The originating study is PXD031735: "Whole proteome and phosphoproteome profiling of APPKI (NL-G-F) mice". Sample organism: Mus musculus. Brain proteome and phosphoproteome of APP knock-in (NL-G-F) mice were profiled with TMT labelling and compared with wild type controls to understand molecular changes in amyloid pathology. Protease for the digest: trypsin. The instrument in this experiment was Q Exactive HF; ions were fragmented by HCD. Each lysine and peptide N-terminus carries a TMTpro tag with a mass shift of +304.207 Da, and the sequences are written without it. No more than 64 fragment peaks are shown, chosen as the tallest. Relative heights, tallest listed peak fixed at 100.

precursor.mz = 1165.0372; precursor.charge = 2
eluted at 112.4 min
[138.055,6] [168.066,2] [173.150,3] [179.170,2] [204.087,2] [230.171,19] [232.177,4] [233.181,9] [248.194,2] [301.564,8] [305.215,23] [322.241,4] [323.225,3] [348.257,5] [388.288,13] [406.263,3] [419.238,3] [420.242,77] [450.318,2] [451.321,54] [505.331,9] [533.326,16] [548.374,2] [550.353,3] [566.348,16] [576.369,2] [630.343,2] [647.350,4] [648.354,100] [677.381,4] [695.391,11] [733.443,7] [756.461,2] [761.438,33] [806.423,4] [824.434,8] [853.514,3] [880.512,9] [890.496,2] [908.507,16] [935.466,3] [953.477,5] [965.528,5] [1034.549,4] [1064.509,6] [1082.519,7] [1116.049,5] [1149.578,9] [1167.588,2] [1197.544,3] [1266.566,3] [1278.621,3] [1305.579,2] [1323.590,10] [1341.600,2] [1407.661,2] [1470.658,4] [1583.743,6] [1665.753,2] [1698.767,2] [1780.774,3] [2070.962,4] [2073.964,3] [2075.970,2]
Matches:
1. DIDLFGS[+79.9663]DEEEEDK - 99%
Mods: phosphorylation on S7 | Bonds covered: 13 of 13 | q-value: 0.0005 | Source protein: Elongation factor 1-delta (Eef1d, P57776) | Position in protein: 156-169 | Observed mass: 2328.060 Da | Residues the ladder does not order: none
Ions assigned: 305.215 [intact tag], 420.242 [b1], 451.321 [y1], 505.331 [a2], 533.326 [b2], 566.348 [y2], 630.343 [b3-H2O], 648.354 [b3], 677.381 [y3-H2O], 695.391 [y3], 733.443 [a4], 761.438 [b4], 806.423 [y4-H2O], 824.434 [y4], 880.512 [a5], 890.496 [b5-H2O], 908.507 [b5], 935.466 [y5-H2O], 953.477 [y5], 965.528 [b6], 1034.549 [b7-H3PO4], 1064.509 [y6-H2O], 1082.519 [y6], 1116.049 [precursor-H3PO4++], 1149.578 [b8-H3PO4], 1197.544 [y7], 1266.566 [y8-H3PO4], 1278.621 [b9-H3PO4], 1323.590 [y9-H3PO4], 1407.661 [b10-H3PO4], 1470.658 [y10-H3PO4], 1583.743 [y11-H3PO4], 1665.753 [b12-H3PO4], 1698.767 [y12-H3PO4], 1780.774 [b13-H3PO4]